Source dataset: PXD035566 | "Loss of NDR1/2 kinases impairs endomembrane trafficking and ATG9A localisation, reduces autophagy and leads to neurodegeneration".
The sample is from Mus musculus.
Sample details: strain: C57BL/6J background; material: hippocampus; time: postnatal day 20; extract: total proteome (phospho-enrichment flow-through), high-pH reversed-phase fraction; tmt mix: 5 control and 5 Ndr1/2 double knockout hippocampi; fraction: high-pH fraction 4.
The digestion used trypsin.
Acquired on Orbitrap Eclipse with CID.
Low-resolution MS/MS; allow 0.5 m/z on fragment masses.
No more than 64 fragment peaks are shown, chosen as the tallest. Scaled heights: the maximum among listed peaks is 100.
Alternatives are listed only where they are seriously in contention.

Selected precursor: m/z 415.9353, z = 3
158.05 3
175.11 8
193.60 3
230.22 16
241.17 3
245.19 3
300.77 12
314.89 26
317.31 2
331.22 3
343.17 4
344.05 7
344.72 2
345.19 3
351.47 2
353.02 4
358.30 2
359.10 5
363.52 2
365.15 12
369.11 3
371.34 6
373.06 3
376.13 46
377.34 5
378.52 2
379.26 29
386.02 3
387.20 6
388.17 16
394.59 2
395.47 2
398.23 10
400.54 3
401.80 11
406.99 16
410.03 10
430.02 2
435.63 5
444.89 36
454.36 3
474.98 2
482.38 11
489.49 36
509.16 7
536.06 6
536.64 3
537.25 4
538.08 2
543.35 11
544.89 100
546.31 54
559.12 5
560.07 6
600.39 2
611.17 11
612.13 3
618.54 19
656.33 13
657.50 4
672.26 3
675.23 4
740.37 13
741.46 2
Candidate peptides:
1) [+229.1629]-QTLNAIK[+229.1629]: 0.99
PTMs: a TMT 6/10/11-plex tag on the N-terminus and a TMT 6/10/11-plex tag on K7 | Chemical formula: C50[13C]8H102N12[15N]2O15 | Calculated mass: 1244.7858 Da | Matched intensity: 28% | Bond coverage: 4 of 6
Identified fragments: 230.22 b2 2+; 376.13 y1; 379.26 b5 2+; 410.03 parent-H2O 3+; 444.89 y6 2+; 489.49 y2; 543.35 y3-NH3